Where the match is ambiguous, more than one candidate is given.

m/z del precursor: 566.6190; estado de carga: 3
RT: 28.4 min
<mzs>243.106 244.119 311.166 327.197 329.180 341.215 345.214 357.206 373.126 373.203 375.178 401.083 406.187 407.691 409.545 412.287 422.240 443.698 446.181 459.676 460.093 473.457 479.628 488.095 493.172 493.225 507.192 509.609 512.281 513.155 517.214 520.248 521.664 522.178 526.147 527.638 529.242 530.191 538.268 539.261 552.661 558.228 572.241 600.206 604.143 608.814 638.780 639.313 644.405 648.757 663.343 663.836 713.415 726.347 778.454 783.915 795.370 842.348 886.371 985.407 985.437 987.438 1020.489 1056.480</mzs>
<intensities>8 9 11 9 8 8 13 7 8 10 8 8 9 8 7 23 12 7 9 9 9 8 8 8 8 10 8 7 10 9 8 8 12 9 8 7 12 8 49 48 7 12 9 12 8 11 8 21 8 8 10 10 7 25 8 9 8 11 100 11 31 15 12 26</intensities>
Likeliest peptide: TTGLVGLAVC[Carbamidomethyl]STPHER, probability 90%
Formula: C71H120N22O24S
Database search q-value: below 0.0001
Marked peaks: 327.197 -> internal-GLVG | 341.215 -> internal-VGLA | 373.203 -> b4 | 443.698 -> y7 2+ | 493.225 -> y8 2+ | 520.248 -> y4-H2O | 538.268 -> y4 | 639.313 -> y5 | 663.343 -> y12 2+ | 713.415 -> b8 | 726.347 -> y6 | 886.371 -> y7 | 985.437 -> y8 | 1056.480 -> y9

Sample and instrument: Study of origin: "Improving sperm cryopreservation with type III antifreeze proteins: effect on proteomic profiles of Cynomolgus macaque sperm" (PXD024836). The sample: organism: Macaca fascicularis; material: sperm. Digested with trypsin. Which instrument? timsTOF Pro.